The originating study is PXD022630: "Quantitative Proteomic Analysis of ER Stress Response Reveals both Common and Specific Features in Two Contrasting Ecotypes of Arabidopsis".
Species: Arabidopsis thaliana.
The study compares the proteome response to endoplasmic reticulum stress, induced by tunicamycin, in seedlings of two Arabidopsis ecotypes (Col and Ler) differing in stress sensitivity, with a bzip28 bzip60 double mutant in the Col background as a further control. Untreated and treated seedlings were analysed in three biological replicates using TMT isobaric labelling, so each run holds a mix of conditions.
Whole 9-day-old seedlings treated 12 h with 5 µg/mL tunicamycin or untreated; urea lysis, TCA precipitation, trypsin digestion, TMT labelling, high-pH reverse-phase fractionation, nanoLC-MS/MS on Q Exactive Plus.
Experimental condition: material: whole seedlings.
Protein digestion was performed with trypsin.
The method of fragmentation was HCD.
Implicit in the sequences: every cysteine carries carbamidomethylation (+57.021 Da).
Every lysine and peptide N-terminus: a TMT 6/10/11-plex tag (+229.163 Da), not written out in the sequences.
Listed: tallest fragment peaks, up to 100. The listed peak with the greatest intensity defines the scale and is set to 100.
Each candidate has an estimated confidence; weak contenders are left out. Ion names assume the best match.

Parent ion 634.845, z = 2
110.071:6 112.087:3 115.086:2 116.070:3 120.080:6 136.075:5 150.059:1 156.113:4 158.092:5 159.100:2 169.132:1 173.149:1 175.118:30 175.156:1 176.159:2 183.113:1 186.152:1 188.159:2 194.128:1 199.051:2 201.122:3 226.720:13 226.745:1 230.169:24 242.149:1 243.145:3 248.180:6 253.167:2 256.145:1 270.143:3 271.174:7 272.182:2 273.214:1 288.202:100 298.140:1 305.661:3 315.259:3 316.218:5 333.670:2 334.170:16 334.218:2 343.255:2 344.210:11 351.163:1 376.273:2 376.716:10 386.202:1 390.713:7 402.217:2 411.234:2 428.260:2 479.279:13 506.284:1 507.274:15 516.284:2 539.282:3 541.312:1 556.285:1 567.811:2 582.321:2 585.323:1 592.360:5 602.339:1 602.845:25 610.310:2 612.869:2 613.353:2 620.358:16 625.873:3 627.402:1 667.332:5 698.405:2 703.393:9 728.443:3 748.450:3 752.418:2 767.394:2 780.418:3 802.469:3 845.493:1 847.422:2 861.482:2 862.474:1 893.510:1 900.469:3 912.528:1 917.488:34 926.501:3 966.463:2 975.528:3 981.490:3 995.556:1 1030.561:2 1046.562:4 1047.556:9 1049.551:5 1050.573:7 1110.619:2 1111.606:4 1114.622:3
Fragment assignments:
y1 +R: 175.12
y2 +I: 288.20
b1 +N: 344.21
b2 +Y: 507.27
b3 +L: 620.36
b4 +M[Oxidation]: 767.39
b6 +VD: 981.49
y1-NH3: 158.09
y2-NH3: 271.17
y3-NH3: 386.20
y7-CH4SO: 861.48
b4-CH4SO: 703.39
b5-CH4SO: 802.47
b6-CH4SO: 917.49
b7-CH4SO: 1030.56
a1: 316.22
a2: 479.28
a3: 592.36
precursor-CH4SO++: 602.85
Imm-R-NH3: 112.09
Imm-Y: 136.08
whole tag: 230.17
y2-NH3 13C: 272.18
y7-CH4SO 13C: 862.47
ID: NYLM[Oxidation]VDIR
Conf.: near certain
Mods: oxidation on M4
Elemental formula: C53[13C]4H94N13[15N]O16S
Bonds covered: 6 of 7
Measured neutral mass: 1267.675 Da
Order taken from the database: V5-D6